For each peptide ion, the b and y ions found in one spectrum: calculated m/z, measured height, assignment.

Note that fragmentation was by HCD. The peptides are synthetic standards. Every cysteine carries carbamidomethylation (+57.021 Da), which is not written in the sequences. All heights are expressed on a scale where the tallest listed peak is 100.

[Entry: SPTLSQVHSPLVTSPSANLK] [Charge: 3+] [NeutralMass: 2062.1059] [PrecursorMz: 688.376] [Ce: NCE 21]
#Peak m/z	Relative intensity [%]	annotation
147.11	10	y1
185.09	23	b2
286.14	13	b3
315.18	13	y6 2+
358.70	7	y7 2+
374.24	5	y3
399.22	16	b4
409.22	13	y8 2+
458.76	6	y9 2+
469.24	16	b9 2+
486.26	10	b5
532.31	9	y5
563.83	30	y11 2+
574.31	55	b11 2+
607.34	13	y12 2+
614.31	10	b6
623.84	79	b12 2+
629.36	100	y6
674.37	61	b13 2+
675.87	15	y13 2+
716.39	54	y7
717.88	38	b14 2+
725.41	15	y14 2+
789.44	10	y15 2+
817.44	81	y8
832.95	75	y16 2+
889.49	22	y17 2+
916.51	16	y9
937.47	13	b9
940.02	40	y18 2+
1126.65	13	y11
1147.61	8	b11
1246.68	8	b12

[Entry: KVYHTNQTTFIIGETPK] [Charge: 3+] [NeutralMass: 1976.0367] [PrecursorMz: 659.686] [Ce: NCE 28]
#Peak m/z	Relative intensity [%]	annotation
147.11	26	y1
244.17	33	y2
345.21	8	y3
436.22	19	b7 2+
486.75	21	b8 2+
531.28	66	y5
537.27	26	b9 2+
610.81	31	b10 2+
644.36	100	y6
667.35	24	b11 2+
757.45	41	y7
871.44	8	b7
904.51	57	y8
1005.56	27	y9
1220.61	10	b10

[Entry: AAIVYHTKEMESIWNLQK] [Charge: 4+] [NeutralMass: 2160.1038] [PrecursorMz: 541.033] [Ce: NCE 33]
#Peak m/z	Relative intensity [%]	annotation
143.08	27	b2
147.11	23	y1
256.17	31	b3
275.17	23	y2
344.69	5	y5 2+
355.23	9	b4
388.26	29	y3
502.30	55	y4
507.27	2	b9 2+
518.30	2	b5
548.61	3	y13 3+
602.97	3	y14 3+
635.99	2	y15 3+
637.32	2	b11 2+
655.36	2	b6
673.68	3	y16 3+
680.83	8	b12 2+
688.38	100	y5
703.36	2	y11 2+
737.37	3	b13 2+
753.88	7	y12 2+
801.46	11	y6
822.41	13	y13 2+
888.49	17	y7
903.95	11	y14 2+
953.48	6	y15 2+
1017.54	8	y8

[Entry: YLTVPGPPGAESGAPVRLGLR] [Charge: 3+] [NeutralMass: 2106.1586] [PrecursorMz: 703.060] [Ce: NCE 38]
#Peak m/z	Relative intensity [%]	annotation
175.12	11	y1
277.15	2	b2
288.20	1	y2
345.22	2	y3
378.20	3	b3
405.77	1	y7 2+
441.29	1	y8 2+
458.31	2	y4
469.80	1	y9 2+
513.31	6	y10 2+
574.32	1	b5
577.84	1	y11 2+
613.35	1	y12 2+
641.86	2	y13 2+
690.39	13	y14 2+
728.40	1	b7
738.92	1	y15 2+
767.43	100	y16 2+
810.53	1	y7
815.95	1	y17 2+
881.57	1	y8
938.59	1	y9
1025.62	2	y10
1154.66	1	y11
1282.72	1	y13
1379.78	1	y14
1533.85	1	y16

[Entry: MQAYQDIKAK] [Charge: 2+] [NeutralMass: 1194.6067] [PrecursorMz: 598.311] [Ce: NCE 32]
#Peak m/z	Relative intensity [%]	annotation
147.11	10	y1
218.15	18	y2
260.11	71	b2
331.14	34	b3
346.24	23	y3
351.71	1	y6 2+
433.24	3	y7 2+
459.33	20	y4
468.76	3	y8 2+
494.21	3	b4
532.79	6	y9 2+
574.36	14	y5
622.27	1	b5
702.41	20	y6
850.38	1	b7
865.48	39	y7
936.51	100	y8
1049.51	2	b9
1064.57	8	y9

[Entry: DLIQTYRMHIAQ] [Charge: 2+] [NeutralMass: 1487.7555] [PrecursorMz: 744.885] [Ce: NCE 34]
#Peak m/z	Relative intensity [%]	annotation
147.08	52	y1
218.11	40	y2
229.12	100	b2
331.20	7	y3
342.20	28	b3
445.74	16	b7 2+
468.26	10	y4
470.26	5	b4
510.26	1	y8 2+
574.29	9	y9 2+
579.79	82	b9 2+
599.30	5	y5
630.83	11	y10 2+
636.33	20	b10 2+
671.85	16	b11 2+
687.37	4	y11 2+
755.40	13	y6
890.47	24	b7
918.46	25	y7
1019.51	59	y8
1021.51	59	b8
1147.57	68	y9
1158.57	50	b9
1260.65	12	y10
1271.66	5	b10
1342.69	3	b11

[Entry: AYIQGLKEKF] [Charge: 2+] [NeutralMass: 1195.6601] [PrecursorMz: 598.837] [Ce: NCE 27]
#Peak m/z	Relative intensity [%]	annotation
166.09	24	y1
235.11	100	b2
294.18	13	y2
348.19	31	b3
423.22	10	y3
425.25	8	y7 2+
476.25	7	b4
481.79	81	y8 2+
516.30	19	b9 2+
533.27	8	b5
551.32	20	y4
563.32	32	y9 2+
646.36	7	b6
664.40	7	y5
721.42	78	y6
774.45	3	b7
849.48	58	y7
903.49	23	b8
962.57	56	y8

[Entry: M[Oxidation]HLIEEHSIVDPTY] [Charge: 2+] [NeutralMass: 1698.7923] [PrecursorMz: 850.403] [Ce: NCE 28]
#Peak m/z	Relative intensity [%]	annotation
182.08	6	y1
283.13	21	y2
285.10	30	b2
380.18	100	y3
398.19	27	b3
453.71	5	b7 2+
495.21	33	y4
497.23	28	b8 2+
511.27	9	b4
553.77	7	b9 2+
603.30	17	b10 2+
640.31	6	b5
660.82	44	b11 2+
709.34	13	b12 2+
759.87	5	b13 2+
769.35	9	b6
794.39	9	y7
906.41	7	b7
993.45	6	b8
1106.53	13	b9
1205.60	21	b10
1302.62	8	y11
1320.63	42	b11

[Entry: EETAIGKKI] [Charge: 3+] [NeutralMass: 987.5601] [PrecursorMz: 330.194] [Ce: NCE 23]
#Peak m/z	Relative intensity [%]	annotation
132.10	5	y1
223.16	23	y4 2+
259.09	2	b2
260.20	13	y2
279.70	36	y5 2+
315.22	60	y6 2+
365.74	100	y7 2+
388.29	3	y3
429.24	13	b8 2+
430.27	11	y8 2+
431.18	2	b4
445.31	59	y4
558.40	32	y5
629.43	8	y6